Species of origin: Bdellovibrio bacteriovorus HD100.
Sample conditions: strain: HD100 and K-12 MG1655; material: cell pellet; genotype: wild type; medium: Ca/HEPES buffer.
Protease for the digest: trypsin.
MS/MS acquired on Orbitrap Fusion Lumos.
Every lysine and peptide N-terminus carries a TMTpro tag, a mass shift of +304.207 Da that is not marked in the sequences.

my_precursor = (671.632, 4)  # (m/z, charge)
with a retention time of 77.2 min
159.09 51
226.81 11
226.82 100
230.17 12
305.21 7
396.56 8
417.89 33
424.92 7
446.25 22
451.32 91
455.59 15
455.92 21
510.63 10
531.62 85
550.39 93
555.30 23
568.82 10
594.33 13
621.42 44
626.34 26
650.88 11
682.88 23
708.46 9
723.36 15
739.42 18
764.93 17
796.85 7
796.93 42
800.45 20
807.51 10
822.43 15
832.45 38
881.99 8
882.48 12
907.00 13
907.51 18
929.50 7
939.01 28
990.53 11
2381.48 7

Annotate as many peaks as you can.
{"Imm-W": 159.09, "cleaved tag": 305.21, "b5^3": 417.89, "y1": 451.32, "b6^3": 455.59, "b6^3 M+1": 455.92, "b8^3": 531.62, "y2": 550.39, "b9^3": 555.30, "b4^2": 568.82, "y3": 621.42, "b5^2": 626.34, "b6^2": 682.88, "b7^2": 739.42, "b8^2": 796.93, "y4": 807.51, "b9^2": 832.45, "b10^2": 881.99, "b10^2 M+1": 882.48, "b11^2": 939.01}

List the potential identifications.
KM(+15.99)HDDLIDAVNWAVK
ID confidence: very high
Another precursor seems to contribute: ASMEVPAPFAGTVK, charge 3, m/z 671.72; its peaks: y4 708.46, b4 723.36, b5 822.43, b7 990.53